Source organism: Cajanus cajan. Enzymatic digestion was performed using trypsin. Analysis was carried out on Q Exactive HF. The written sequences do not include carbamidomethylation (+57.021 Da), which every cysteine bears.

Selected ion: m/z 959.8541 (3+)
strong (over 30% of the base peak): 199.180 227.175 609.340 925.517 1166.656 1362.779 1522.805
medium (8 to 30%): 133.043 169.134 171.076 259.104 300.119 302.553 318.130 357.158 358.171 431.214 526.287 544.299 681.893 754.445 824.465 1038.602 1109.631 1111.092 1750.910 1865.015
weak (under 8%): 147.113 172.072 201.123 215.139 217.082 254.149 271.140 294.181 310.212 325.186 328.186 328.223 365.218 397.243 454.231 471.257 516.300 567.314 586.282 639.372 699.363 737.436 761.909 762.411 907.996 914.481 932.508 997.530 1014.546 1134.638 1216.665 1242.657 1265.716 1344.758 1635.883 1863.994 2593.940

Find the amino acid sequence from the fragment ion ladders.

Precursor m/z = 959.8541, charge = 3+, neutral mass = 2876.540 Da.

The y series goes from the C-terminus, and its starting value is water plus a proton (19.018):
y1 147.113: +128.095 = K
y2 294.181: +147.068 = F
y3 365.218: +71.037 = A
y5 609.340: +244.122 = possibly F + P, or L/I + M (order not shown)
y6 737.436: +128.096 = K
y7 824.465: +87.029 = S
y8 925.517: +101.052 = T
y9 1038.602: +113.085 = L/I
y10 1109.631: +71.029 = A
y11 1166.656: +57.025 = G
y12 1265.716: +99.060 = V
y13 1362.779: +97.063 = P
y14 1522.805: +160.026 = C(+57.02)
y15 1635.883: +113.078 = L/I
y16 1750.910: +115.027 = D
y17 1863.994: +113.084 = L/I
Remainder from the last y ion to MH+: 1013.55 = a stretch of undetermined residues

From a start of one proton (1.007), the b ions read from the N-terminal end:
b2 227.175: +226.168 = perhaps L/I + L/I
b3 328.223: +101.048 = T
b5 544.299: +216.076 = possibly D + T, or E + S (order not shown)
b? 1014.546: +470.247 = a stretch of undetermined residues
b? 1242.657: +228.111 = possibly D + L/I, or E + V, or M + P (order not shown)

Reading, N- to C-terminus: (226.168 Da)T(216.076 Da)(470.247 Da)LDLCPVGALTSK(244.122 Da)AFK (unresolved stretches are given as masses). L is written for L/I.

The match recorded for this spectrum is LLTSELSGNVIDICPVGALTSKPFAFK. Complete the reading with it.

226.168 = LL (calculated 226.168)
216.076 = SE (calculated 216.075)
470.247 = LSGNV (calculated 470.249)
244.122 = PF (calculated 244.121)
Peptide mass: 2876.536 Da (calculated).

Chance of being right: 99%
Labelled peaks: 147.113 is y1 +K; 294.181 is y2 +F; 365.218 is y3 +A; 609.340 is y5 +PF; 737.436 is y6 +K; 824.465 is y7 +S; 925.517 is y8 +T; 1038.602 is y9 +L; 1109.631 is y10 +A; 1166.656 is y11 +G; 1265.716 is y12 +V; 1362.779 is y13 +P; 681.893 is y13++; 1522.805 is y14 +C; 761.909 is y14++; 1635.883 is y15 +I; 1750.910 is y16 +D; 1863.994 is y17 +I; 932.508 is y17++; 1111.092 is y21++; 227.175 is b2 +LL; 328.223 is b3 +T; 544.299 is b5 +SE; 1014.546 is b10; 1242.657 is b12 +ID; 1344.758 is y13-H2O; 310.212 is b3-H2O; 397.243 is b4-H2O; 526.287 is b5-H2O; 639.372 is b6-H2O; 997.530 is b10-NH3; 199.180 is a2; 516.300 is a5; 172.072 is GN internal; 201.123 is LS internal; 215.139 is LT internal; 217.082 is SE internal; 254.149 is PVG internal; 259.104 is SGN internal; 271.140 is GNV internal; 300.119 is TSE-H2O internal; 318.130 is TSE internal; 325.186 is PVGA internal; 328.186 is VID internal; 357.158 is CPV internal; 358.171 is SGNV internal; 431.214 is LTSE internal; 133.043 is imm(C(cam)); 762.411 is y14++ isotope